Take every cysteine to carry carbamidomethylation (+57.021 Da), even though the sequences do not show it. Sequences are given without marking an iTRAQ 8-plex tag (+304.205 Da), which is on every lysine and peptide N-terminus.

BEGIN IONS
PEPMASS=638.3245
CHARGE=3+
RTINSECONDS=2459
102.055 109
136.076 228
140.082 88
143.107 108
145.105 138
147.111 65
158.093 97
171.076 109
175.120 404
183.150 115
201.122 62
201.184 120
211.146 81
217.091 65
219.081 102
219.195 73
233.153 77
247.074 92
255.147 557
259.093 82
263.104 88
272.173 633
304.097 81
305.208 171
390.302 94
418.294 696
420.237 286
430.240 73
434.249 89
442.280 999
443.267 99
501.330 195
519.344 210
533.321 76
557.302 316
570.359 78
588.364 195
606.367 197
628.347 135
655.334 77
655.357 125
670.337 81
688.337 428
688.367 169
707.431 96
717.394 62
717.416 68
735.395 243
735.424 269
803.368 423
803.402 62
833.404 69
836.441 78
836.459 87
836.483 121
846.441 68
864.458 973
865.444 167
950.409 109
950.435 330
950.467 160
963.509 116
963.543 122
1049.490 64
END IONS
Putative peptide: LTSEEVFDMDGIPR (confidence 99%)
Modifications: only the fixed ones
Formula: C76[13C]7H133N20[15N]O28S
Calculated monoisotopic mass: 1911.9555 Da
Precursor error: -2.0 ppm
Backbone bonds with an ion: 12 of 13
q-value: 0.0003
Protein: Serine/threonine-protein phosphatase (PPP3CB, A0ABI7ZJX9)
Measured neutral mass: 1911.952 Da
Fragment ions: 102.06 -> E immonium; 158.09 -> y1-NH3; 175.12 -> y1; 219.08 -> DM-CO internal; 247.07 -> DM internal; 255.15 -> y2-NH3; 259.09 -> EE internal; 263.10 -> FD internal; 272.17 -> y2; 304.10 -> MDG internal; 390.30 -> a1; 418.29 -> b1; 442.28 -> y4; 501.33 -> b2-H2O; 519.34 -> b2; 557.30 -> y5; 588.36 -> b3-H2O; 606.37 -> b3; 670.34 -> y6-H2O; 688.34 -> y6; 717.42 -> b4-H2O; 735.42 -> b4; 803.37 -> y7; 836.46 -> a5; 846.44 -> b5-H2O; 864.46 -> b5; 950.44 -> y8; 963.54 -> b6; 1049.49 -> y9

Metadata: Sample species: Felis catus. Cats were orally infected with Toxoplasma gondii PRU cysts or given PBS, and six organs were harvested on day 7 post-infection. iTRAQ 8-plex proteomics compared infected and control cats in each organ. Conditions of this sample: time: 7 days post-infection. Enzyme: trypsin. Acquired on TripleTOF 5600.